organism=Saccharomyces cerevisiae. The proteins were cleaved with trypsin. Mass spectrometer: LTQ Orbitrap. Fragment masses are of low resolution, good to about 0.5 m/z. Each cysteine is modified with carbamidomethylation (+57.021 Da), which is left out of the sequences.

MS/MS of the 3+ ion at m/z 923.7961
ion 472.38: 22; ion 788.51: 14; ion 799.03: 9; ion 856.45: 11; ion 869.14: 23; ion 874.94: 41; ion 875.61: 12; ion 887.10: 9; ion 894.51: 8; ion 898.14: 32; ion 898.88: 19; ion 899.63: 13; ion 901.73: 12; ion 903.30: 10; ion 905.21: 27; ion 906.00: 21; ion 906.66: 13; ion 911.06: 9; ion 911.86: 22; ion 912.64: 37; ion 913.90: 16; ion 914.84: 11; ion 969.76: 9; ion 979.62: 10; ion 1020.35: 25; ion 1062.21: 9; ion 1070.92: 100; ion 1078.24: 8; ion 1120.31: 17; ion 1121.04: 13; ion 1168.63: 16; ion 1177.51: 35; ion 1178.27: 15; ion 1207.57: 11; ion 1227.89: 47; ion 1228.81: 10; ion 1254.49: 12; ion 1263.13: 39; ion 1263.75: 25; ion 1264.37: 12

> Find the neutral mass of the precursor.
2768.366 Da, from (m/z − 1.00728) × 3.

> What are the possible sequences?
FPATNVTTILDEIFSGCDSTKPSLR
Estimated probability: 99%
Also possible: nothing close

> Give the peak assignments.
y4+ at 472.38; y7+ at 788.51; y14++ at 799.03; y15++ at 856.45; y24+++ at 874.94; y8+ at 903.30; y16++ at 912.64; y17++ at 969.76; y18++ at 1020.35; y19++ at 1070.92; y20++ at 1120.31; y21++ at 1177.51; y11+ at 1207.57; y22++ at 1227.89; y23++ at 1263.13

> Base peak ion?
m/z: 1070.92 | Ion: y19++ | Description: the last 19 residues (TTILDEIFSGCDSTKPSLR), charge 2+

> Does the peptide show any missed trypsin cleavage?
Zero missed sites.

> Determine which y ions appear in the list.
y4, y7, y8, y11, y14, y15, y16, y17, y18, y19, y20, y21, y22, y23 and y24.

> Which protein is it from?
Proteasome component ECM29 (ECM29, P38737), residues 942 to 966.